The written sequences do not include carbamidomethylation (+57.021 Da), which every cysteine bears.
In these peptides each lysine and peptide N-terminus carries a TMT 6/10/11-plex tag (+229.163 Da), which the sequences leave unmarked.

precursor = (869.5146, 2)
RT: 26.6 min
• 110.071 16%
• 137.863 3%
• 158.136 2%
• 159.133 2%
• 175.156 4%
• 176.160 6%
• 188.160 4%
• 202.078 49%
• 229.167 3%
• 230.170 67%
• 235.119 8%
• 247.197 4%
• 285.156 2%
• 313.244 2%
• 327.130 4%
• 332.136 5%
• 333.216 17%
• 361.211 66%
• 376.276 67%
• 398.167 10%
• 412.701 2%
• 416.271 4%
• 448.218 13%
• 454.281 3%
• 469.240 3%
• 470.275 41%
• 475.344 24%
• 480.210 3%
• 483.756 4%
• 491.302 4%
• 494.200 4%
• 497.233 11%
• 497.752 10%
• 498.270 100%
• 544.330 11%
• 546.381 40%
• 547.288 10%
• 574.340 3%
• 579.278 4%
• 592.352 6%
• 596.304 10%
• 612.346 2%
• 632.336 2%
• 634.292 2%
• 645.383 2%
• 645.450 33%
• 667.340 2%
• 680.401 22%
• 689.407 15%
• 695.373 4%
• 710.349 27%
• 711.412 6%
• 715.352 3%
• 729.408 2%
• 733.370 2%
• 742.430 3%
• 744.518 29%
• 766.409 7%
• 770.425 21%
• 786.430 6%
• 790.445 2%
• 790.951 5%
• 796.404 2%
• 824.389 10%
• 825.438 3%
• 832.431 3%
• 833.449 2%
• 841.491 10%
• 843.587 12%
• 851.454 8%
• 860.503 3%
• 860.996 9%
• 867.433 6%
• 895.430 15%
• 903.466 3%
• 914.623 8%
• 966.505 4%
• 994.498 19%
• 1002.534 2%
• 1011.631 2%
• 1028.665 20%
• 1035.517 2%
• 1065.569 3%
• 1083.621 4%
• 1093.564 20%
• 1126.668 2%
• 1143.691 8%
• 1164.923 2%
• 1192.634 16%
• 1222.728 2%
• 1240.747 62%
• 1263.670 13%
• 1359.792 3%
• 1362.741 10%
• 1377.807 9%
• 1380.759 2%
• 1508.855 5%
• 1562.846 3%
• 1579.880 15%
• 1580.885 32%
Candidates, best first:
1. MHPDNAVVVAVK (confidence 90%)
Mods: only the fixed ones | Formula: C72[13C]8H134N18[15N]2O20S | Precursor error: +7.7 ppm | Share of listed intensity explained: 75% | Observed mass: 1737.015 Da | Termini: one end was not made by the enzyme | Order not fixed by the main ion series: none
Explained peaks:
110.071	H immonium
230.170	intact tag
235.119	internal HP
285.156	internal NAV
327.130	internal PDN
333.216	a1
361.211	b1
376.276	y1
398.167	internal PDNA
448.218	b6 2+
470.275	a2
475.344	y2
497.233	internal PDNAV
497.752	b7 2+
498.270	b2
546.381	y3
547.288	b8 2+
596.304	internal PDNAVV
632.336	b10 2+
645.450	y4
680.401	y11-H2O 2+
689.407	y11 2+
710.349	b4
744.518	y5
824.389	b5
843.587	y6
860.503	precursor-H2O 2+
860.996	precursor-NH3 2+
867.433	a6
895.430	b6
914.623	y7
966.505	a7
994.498	b7
1011.631	y8-NH3
1028.665	y8
1065.569	a8
1093.564	b8
1126.668	y9-NH3
1143.691	y9
1192.634	b9
1222.728	y10-H2O
1240.747	y10
1263.670	b10
1359.792	y11-H2O
1362.741	b11
1377.807	y11

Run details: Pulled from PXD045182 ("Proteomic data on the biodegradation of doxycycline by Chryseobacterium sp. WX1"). The material is from Chryseobacterium sp. P567. Sample conditions: strain: WX1; material: cells; time: 24 h; medium: doxycycline degradation medium. The digest was prepared with trypsin. The measurements used Orbitrap Exploris 480 as the mass spectrometer and HCD for fragmentation.